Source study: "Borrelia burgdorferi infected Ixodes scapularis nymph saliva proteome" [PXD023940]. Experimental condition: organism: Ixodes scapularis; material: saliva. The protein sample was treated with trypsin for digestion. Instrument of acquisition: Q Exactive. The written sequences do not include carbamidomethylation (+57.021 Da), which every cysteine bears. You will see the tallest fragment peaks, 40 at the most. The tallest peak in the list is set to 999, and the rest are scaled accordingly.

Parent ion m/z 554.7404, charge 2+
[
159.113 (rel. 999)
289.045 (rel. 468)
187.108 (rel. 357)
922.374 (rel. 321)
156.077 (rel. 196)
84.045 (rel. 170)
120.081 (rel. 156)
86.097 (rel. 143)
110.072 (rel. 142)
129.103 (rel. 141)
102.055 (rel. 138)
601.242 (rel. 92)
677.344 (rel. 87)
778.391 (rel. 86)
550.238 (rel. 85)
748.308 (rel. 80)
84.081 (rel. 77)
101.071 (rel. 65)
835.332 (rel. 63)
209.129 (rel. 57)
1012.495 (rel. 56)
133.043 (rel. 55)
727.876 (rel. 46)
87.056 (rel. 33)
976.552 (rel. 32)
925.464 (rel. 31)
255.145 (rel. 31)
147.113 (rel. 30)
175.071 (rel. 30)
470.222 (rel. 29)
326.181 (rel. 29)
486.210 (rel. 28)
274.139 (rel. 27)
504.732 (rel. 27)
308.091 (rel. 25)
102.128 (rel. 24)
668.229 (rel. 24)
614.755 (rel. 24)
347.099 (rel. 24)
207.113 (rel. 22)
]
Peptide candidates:
1) SVSSFDCAVH	very high
Molecular formula: C46H69N13O17S | Mass error: +0.7 ppm | Intensity explained: 58% | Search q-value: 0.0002 | Source protein: Secreted cystatin, putative (8053082, B7PKZ0) | Protein positions: 124-133
Fragment ions:
[
159.113 (rel. 999) (a2)
289.045 (rel. 468) (?)
187.108 (rel. 357) (b2)
922.374 (rel. 321) (y8)
156.077 (rel. 196) (y1)
84.045 (rel. 170) (?)
120.081 (rel. 156) (imm F)
86.097 (rel. 143) (?)
110.072 (rel. 142) (imm H)
129.103 (rel. 141) (?)
102.055 (rel. 138) (?)
601.242 (rel. 92) (y5)
677.344 (rel. 87) (?)
778.391 (rel. 86) (?)
550.238 (rel. 85) (?)
748.308 (rel. 80) (y6)
84.081 (rel. 77) (?)
101.071 (rel. 65) (?)
835.332 (rel. 63) (y7)
209.129 (rel. 57) (?)
1012.495 (rel. 56) (?)
133.043 (rel. 55) (imm C(cam))
727.876 (rel. 46) (?)
87.056 (rel. 33) (?)
976.552 (rel. 32) (?)
925.464 (rel. 31) (?)
255.145 (rel. 31) (y2)
147.113 (rel. 30) (?)
175.071 (rel. 30) (internal SS)
470.222 (rel. 29) (?)
326.181 (rel. 29) (y3)
486.210 (rel. 28) (y4)
274.139 (rel. 27) (b3)
504.732 (rel. 27) (?)
308.091 (rel. 25) (?)
102.128 (rel. 24) (?)
668.229 (rel. 24) (?)
614.755 (rel. 24) (?)
347.099 (rel. 24) (internal DCA)
207.113 (rel. 22) (?)
]